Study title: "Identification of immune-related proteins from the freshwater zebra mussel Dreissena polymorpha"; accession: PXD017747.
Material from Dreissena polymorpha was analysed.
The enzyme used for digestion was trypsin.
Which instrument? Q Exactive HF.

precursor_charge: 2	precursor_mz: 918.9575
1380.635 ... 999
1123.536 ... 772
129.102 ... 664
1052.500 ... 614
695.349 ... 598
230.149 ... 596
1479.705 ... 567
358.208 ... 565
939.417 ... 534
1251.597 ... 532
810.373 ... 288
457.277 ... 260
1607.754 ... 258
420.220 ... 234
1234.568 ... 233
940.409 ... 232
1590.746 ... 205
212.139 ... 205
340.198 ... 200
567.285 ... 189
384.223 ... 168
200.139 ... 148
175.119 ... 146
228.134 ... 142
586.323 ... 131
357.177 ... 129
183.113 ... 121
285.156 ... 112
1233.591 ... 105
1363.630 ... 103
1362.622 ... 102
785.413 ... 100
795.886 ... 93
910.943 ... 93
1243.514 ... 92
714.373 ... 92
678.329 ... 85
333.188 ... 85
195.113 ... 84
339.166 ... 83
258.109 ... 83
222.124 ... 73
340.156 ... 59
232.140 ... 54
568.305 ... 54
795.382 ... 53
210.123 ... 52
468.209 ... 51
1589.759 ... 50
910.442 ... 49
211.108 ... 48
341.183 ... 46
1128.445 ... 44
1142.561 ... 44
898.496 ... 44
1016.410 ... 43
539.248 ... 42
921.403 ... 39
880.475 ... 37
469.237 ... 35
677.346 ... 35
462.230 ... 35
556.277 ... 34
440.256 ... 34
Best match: TKQVEQALEDQFSTGR, probability 0.99
Modified residues: none
Formula: C77H125N23O29
Calculated monoisotopic mass: 1835.9014 Da
Explained intensity: 82%
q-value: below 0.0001
Precursor neutral mass: 1835.900 Da
Marked peaks:
175.119	y1
232.140	y2
333.188	y3
420.220	y4
567.285	y5
695.349	y6
810.373	y7
939.417	y8
1052.500	y9
1123.536	y10
1251.597	y11
1380.635	y12
1479.705	y13
1607.754	y14
230.149	b2
358.208	b3
457.277	b4
586.323	b5
714.373	b6
785.413	b7
898.496	b8
1142.561	b10
921.403	y8-H2O
1233.591	y11-H2O
1234.568	y11-NH3
1362.622	y12-H2O
1589.759	y14-H2O
1590.746	y14-NH3
795.382	y14-H2O++
212.139	b2-H2O
340.198	b3-H2O
341.183	b3-NH3
568.305	b5-H2O
910.442	p-NH3++
200.139	int. QV-CO
228.134	int. QV
258.109	int. EQ
339.166	int. QVE-H2O
357.177	int. QVE
795.886	y14-H2O++ iso1
910.943	p-NH3++ iso1
1363.630	y12-H2O iso1